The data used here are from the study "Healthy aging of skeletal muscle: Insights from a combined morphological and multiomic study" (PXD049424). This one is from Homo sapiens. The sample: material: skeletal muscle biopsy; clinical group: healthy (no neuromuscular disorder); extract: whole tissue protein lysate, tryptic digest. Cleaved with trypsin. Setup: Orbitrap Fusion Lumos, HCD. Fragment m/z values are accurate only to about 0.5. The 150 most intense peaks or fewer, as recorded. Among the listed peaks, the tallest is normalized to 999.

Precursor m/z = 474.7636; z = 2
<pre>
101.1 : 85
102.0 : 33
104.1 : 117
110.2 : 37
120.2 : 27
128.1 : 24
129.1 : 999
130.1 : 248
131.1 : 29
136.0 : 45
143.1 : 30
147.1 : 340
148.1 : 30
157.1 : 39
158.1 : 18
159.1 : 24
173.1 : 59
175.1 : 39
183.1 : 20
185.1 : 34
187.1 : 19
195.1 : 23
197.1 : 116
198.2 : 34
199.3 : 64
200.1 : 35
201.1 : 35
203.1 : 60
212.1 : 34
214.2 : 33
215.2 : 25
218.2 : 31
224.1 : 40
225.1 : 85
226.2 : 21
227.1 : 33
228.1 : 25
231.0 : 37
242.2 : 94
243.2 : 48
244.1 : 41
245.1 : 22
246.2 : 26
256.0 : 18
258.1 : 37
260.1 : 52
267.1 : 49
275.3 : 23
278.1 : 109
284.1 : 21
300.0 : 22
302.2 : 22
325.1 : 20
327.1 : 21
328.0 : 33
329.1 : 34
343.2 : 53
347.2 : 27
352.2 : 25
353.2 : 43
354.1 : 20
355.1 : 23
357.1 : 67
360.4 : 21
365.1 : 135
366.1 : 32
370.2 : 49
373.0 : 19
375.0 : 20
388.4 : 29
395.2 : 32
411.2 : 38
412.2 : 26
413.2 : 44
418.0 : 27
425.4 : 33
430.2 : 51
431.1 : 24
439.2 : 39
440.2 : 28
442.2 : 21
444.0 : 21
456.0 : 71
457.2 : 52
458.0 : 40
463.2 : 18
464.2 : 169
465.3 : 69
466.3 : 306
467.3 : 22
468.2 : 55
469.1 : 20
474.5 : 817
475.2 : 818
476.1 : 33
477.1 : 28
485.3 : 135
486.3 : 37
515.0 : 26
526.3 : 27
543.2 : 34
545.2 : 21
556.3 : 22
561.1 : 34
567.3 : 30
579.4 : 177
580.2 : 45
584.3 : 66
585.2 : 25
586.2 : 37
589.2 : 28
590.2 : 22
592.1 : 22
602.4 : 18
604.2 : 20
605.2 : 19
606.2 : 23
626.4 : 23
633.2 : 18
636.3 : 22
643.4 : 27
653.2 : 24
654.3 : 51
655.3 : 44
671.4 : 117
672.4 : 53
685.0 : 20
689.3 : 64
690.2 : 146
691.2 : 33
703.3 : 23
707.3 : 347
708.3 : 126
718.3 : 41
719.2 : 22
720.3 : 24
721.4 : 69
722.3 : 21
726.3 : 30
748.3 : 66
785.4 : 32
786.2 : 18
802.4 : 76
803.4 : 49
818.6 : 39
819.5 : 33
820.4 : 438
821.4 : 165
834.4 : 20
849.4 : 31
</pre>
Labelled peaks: 147.1 is y1; 278.1 is y2; 365.1 is y3; 464.2 is y4; 579.4 is y5; 707.3 is y6; 820.4 is y7; 242.2 is b2; 370.2 is b3; 485.3 is b4; 584.3 is b5; 671.4 is b6; 129.1 is y1-H2O; 689.3 is y6-H2O; 690.2 is y6-NH3; 224.1 is b2-H2O; 225.1 is b2-NH3; 352.2 is b3-H2O; 353.2 is b3-NH3; 468.2 is b4-NH3; 567.3 is b5-NH3; 785.4 is b7-NH3; 101.1 is a1; 214.2 is a2; 104.1 is immonium M; 366.1 is y3 iso1; 465.3 is y4 iso1; 469.1 is b4-NH3 iso1; 486.3 is b4 iso1; 585.2 is b5 iso1; 672.4 is b6 iso1; 691.2 is y6-NH3 iso1; 708.3 is y6 iso1; 786.2 is b7-NH3 iso1; 821.4 is y7 iso1
Rank 1: KLQDVSMK (99%)
Modified residues: none | Calculated monoisotopic mass: 947.5110 Da | Cleavages seen: 7 of 7 | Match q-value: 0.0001 | Source protein: Dystrophin (DMD, P11532) | Residues: 1450-1457 | Protein's organism: Homo sapiens